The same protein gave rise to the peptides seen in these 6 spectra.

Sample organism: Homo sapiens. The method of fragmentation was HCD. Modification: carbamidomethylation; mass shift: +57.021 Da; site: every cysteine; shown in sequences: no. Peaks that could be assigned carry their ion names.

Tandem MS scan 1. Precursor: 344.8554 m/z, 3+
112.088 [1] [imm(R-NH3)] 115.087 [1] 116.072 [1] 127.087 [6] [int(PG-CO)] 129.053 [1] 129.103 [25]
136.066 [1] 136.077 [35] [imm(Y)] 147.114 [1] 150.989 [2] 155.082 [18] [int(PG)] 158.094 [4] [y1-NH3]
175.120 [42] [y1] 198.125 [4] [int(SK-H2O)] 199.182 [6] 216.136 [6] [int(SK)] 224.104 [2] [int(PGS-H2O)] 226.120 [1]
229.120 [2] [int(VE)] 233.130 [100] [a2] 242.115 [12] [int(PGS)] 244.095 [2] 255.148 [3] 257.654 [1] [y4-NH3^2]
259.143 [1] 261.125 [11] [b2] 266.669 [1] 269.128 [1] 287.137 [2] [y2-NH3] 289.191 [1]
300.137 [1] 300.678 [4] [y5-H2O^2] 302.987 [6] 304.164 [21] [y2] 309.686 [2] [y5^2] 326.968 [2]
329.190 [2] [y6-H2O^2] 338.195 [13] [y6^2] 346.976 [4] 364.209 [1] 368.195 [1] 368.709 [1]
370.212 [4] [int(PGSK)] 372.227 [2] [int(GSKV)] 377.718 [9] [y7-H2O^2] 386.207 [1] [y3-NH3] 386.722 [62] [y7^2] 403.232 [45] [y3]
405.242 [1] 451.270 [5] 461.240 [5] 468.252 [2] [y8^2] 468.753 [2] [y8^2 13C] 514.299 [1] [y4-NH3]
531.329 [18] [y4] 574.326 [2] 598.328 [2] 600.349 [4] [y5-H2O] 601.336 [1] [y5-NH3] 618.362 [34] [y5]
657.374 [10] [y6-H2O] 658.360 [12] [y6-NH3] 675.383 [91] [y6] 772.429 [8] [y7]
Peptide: PYPGSKVER (confident, 99%)

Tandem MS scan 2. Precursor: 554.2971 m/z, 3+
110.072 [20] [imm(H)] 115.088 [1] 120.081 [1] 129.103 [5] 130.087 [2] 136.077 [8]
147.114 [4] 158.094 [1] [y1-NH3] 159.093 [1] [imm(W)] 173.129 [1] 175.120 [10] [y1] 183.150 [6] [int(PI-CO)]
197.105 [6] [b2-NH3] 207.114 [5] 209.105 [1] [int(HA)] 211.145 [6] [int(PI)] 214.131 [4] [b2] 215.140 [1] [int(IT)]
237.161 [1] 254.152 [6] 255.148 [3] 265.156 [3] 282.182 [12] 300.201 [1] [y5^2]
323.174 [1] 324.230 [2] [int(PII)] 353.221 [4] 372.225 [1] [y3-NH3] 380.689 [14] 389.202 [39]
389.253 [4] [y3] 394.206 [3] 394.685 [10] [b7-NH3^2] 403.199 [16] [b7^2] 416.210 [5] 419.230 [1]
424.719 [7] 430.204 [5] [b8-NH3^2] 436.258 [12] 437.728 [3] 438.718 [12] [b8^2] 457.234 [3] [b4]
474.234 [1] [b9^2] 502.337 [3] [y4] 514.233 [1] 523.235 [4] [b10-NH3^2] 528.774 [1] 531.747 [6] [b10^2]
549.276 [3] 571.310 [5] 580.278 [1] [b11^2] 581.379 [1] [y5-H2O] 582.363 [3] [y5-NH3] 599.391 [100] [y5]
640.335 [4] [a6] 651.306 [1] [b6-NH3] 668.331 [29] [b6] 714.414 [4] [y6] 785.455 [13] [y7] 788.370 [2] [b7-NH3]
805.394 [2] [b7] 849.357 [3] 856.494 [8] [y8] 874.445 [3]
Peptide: GRWGPNHAADPIITR (confident, 99%)

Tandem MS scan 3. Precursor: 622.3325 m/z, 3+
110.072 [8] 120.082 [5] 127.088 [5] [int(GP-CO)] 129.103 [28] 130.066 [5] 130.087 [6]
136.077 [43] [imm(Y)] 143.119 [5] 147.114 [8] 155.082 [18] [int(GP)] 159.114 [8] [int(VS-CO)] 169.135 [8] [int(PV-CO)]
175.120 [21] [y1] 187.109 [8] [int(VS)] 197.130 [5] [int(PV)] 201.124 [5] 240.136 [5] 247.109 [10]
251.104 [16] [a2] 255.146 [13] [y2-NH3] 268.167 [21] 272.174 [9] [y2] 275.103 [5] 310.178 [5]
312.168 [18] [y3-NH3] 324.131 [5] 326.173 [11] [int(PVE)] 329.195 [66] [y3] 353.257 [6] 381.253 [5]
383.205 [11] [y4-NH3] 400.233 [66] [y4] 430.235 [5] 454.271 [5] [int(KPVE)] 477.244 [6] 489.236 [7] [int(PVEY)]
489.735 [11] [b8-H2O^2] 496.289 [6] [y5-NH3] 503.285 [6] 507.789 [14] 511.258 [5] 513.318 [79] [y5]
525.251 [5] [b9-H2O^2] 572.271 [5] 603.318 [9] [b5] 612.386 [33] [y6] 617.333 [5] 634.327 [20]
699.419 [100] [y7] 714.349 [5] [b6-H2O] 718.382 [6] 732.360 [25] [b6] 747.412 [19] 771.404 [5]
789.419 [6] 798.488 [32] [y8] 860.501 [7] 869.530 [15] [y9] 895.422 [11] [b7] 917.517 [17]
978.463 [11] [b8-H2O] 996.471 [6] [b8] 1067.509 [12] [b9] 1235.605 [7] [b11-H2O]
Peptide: DYKPVEYTAVSVLAGPR (confident, 99%)

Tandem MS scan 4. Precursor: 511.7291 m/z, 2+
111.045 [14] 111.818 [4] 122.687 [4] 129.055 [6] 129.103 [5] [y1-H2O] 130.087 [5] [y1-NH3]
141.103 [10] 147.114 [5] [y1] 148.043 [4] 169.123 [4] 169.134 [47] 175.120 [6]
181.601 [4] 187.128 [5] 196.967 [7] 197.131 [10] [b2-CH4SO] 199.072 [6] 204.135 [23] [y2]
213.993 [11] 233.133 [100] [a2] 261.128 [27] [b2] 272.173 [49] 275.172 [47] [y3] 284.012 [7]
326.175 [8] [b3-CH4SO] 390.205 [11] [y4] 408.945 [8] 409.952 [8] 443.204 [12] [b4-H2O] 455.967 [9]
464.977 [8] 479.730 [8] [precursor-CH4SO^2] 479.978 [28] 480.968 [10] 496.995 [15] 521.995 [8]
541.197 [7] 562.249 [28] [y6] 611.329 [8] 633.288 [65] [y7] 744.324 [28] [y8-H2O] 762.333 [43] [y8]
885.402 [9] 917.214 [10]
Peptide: M(ox)LEAGDDAGK (confident, 99%)

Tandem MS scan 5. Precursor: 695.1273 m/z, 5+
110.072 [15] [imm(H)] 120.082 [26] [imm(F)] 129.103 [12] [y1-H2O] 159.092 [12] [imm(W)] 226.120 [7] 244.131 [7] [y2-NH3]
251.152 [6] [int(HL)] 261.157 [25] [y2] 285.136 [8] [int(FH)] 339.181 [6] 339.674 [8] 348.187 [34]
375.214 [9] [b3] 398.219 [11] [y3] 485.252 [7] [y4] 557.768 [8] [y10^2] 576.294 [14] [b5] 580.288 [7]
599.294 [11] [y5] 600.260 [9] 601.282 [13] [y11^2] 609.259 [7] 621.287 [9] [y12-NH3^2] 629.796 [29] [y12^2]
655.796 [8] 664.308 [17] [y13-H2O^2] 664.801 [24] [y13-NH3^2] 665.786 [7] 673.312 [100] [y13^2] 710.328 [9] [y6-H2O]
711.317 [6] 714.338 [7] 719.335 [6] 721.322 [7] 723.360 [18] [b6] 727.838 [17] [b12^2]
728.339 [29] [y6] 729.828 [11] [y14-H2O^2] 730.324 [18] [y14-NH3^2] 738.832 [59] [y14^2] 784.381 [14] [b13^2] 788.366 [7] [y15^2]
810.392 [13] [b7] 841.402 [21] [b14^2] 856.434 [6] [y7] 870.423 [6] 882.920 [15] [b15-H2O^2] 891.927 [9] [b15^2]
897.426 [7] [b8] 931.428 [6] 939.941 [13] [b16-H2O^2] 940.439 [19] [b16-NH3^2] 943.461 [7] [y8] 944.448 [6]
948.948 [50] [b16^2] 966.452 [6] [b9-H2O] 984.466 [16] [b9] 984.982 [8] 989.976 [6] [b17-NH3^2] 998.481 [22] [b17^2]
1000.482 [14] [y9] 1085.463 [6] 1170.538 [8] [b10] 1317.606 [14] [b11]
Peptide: AFRNSFSSSWFHLNTNVMSGSNGSKENSHNK (confident, 99%)

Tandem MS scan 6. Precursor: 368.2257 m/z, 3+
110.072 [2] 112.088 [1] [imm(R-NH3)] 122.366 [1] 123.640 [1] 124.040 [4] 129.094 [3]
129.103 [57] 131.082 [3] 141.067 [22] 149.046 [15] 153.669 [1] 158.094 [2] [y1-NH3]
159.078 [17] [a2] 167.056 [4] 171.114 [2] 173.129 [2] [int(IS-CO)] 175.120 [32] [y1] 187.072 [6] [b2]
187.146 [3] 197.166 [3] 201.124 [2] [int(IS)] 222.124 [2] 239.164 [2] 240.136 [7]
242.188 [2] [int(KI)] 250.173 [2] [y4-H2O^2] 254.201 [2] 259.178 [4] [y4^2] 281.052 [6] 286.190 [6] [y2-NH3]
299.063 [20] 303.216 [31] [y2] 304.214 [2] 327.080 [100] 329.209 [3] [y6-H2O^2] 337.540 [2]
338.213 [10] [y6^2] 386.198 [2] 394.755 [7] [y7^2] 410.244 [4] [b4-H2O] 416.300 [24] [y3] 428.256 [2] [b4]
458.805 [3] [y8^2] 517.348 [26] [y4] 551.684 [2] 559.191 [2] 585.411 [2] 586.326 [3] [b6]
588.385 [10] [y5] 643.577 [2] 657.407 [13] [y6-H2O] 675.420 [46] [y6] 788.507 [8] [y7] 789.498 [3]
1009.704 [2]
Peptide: GEKISATLKR (confident, 99%)

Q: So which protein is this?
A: ADP-ribose pyrophosphatase, mitochondrial (NUDT9, Q9BW91).

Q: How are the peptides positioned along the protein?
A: AFRNSFSSSWFHLNTNVMSGSNGSKENSHNK (34-64), PYPGSKVER (69-77), DYKPVEYTAVSVLAGPR (93-109), GRWGPNHAADPIITR (163-177), GEKISATLKR (220-229), MLEAGDDAGK (299-308).

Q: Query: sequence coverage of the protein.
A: Covered residues: 92/350 (26%).